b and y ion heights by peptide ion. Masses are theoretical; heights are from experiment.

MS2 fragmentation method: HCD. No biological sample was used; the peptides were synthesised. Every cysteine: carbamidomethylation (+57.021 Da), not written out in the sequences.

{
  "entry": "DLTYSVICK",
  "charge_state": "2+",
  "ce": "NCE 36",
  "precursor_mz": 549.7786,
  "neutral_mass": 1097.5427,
  "moz": [147.113, 229.118, 307.143, 330.166, 420.228, 519.296, 606.328, 769.391, 870.439],
  "intensity": [11, 44, 100, 14, 49, 17, 64, 36, 35],
  "assignment": ["y(1)", "b(2)", "y(2)", "b(3)", "y(3)", "y(4)", "y(5)", "y(6)", "y(7)"]
}

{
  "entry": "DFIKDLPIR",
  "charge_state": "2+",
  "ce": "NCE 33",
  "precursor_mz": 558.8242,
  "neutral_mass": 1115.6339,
  "moz": [175.119, 263.103, 371.235, 376.187, 385.256, 427.777, 498.340, 501.311, 613.367, 619.309, 732.393, 741.462, 854.546],
  "intensity": [4, 53, 7, 10, 15, 10, 21, 6, 30, 2, 2, 100, 39],
  "assignment": ["y(1)", "b(2)", "y(6) 2+", "b(3)", "y(3)", "y(7) 2+", "y(4)", "y(8) 2+", "y(5)", "b(5)", "b(6)", "y(6)", "y(7)"]
}

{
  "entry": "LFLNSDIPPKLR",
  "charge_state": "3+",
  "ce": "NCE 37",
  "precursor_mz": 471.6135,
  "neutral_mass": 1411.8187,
  "moz": [175.119, 257.179, 261.160, 288.203, 305.705, 362.247, 374.244, 416.298, 463.277, 513.351, 520.298, 610.404, 650.375, 723.488, 838.515, 925.547, 1039.589],
  "intensity": [24, 3, 16, 7, 20, 2, 2, 3, 2, 29, 2, 100, 3, 23, 8, 14, 9],
  "assignment": ["y(1)", "y(4) 2+", "b(2)", "y(2)", "y(5) 2+", "y(6) 2+", "b(3)", "y(3)", "y(8) 2+", "y(4)", "y(9) 2+", "y(5)", "y(11) 2+", "y(6)", "y(7)", "y(8)", "y(9)"]
}

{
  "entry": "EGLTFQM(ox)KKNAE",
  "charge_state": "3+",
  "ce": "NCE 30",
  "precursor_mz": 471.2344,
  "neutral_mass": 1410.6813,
  "moz": [148.060, 187.071, 219.098, 368.687, 432.716, 461.235, 506.250, 548.271, 556.774, 589.330, 613.316, 641.827, 736.366],
  "intensity": [43, 5, 4, 4, 19, 7, 78, 20, 100, 8, 10, 8, 6],
  "assignment": ["y(1)", "b(2)", "y(2)", "y(6) 2+", "y(7) 2+", "y(4)", "y(8) 2+", "b(5)", "y(9) 2+", "y(5)", "y(10) 2+", "y(11) 2+", "y(6)"]
}

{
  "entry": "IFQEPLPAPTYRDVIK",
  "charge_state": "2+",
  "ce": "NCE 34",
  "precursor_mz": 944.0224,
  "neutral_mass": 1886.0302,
  "moz": [147.113, 260.197, 261.160, 359.265, 389.218, 474.292, 496.282, 518.261, 531.801, 580.327, 615.314, 630.393, 636.869, 685.396, 728.398, 793.457, 887.480, 894.504, 896.488, 991.557, 993.540, 1062.594, 1159.647, 1272.731, 1369.784, 1498.826, 1528.779, 1626.885, 1627.848],
  "intensity": [11, 7, 23, 3, 35, 1, 11, 14, 2, 21, 6, 3, 3, 7, 2, 4, 2, 2, 2, 34, 1, 8, 100, 9, 96, 11, 5, 3, 4],
  "assignment": ["y(1)", "y(2)", "b(2)", "y(3)", "b(3)", "y(4)", "y(8) 2+", "b(4)", "y(9) 2+", "y(10) 2+", "b(5)", "y(5)", "y(11) 2+", "y(12) 2+", "b(6)", "y(6)", "y(15) 2+", "y(7)", "b(8)", "y(8)", "b(9)", "y(9)", "y(10)", "y(11)", "y(12)", "y(13)", "b(13)", "y(14)", "b(14)"]
}